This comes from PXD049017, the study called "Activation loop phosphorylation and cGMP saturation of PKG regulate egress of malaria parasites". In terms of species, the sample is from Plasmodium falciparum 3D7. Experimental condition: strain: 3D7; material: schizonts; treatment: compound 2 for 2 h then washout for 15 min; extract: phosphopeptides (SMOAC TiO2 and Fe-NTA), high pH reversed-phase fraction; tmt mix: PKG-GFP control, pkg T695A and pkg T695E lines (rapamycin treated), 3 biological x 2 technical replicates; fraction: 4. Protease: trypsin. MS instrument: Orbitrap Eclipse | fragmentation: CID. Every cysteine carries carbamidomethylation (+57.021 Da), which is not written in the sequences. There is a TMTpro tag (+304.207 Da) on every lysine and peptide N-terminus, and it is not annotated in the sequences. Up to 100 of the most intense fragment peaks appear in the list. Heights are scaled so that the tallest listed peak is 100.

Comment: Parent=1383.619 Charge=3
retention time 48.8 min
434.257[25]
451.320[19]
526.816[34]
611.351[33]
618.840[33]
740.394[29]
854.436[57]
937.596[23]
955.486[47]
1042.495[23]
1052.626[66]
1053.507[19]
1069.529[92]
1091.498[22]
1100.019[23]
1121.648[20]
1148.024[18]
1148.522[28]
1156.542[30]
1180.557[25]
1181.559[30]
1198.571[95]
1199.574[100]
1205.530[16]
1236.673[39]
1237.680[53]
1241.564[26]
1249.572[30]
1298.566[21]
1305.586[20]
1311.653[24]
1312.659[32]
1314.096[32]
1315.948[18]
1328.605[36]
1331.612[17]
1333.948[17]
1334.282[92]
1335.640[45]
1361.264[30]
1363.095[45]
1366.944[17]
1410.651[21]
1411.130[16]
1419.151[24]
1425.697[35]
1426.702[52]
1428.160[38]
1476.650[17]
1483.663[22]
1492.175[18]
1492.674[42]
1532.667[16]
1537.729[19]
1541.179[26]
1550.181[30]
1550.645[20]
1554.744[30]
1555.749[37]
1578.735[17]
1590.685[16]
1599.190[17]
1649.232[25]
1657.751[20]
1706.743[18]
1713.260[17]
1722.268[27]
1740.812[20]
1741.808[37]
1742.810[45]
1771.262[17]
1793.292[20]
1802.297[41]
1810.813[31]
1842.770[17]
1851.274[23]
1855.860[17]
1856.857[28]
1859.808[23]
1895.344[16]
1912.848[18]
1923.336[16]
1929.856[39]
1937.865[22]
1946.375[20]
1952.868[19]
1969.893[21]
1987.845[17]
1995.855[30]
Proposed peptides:
1) EAKDSDENNNSS(+79.97)SNNNGEENIENTNECK (prob. 0.25)
2) EAKDSDENNNS(+79.97)SSNNNGEENIENTNECK (prob. 0.25)
3) EAKDSDENNNSSS(+79.97)NNNGEENIENTNECK (prob. 0.25)
4) EAKDS(+79.97)DENNNSSSNNNGEENIENTNECK (prob. 0.20)
Same sequence; the site is what is uncertain.
Neutral mass: 4147.835 Da
Interpreted peaks under the best match: 451.320 y1 | 611.351 y2 | 740.394 y3 | 854.436 y4 | 955.486 y5 | 1069.529 y6 | 1198.571 y7 | 1311.653 y8 | 1425.697 y9 | 1554.744 y10 | 1740.812 y12 | 434.257 b1 | 937.596 b3 | 1052.626 b4 | 526.816 b4++ | 1180.557 y7-H2O | 1121.648 b5-H2O | 1236.673 b6-H2O | 618.840 b6-H2O++ | 1181.559 y7-H2O 13C | 1199.574 y7 13C | 1237.680 b6-H2O 13C | 1312.659 y8 13C | 1426.702 y9 13C | 1555.749 y10 13C | 1741.808 y12 13C | 1742.810 y12 13C2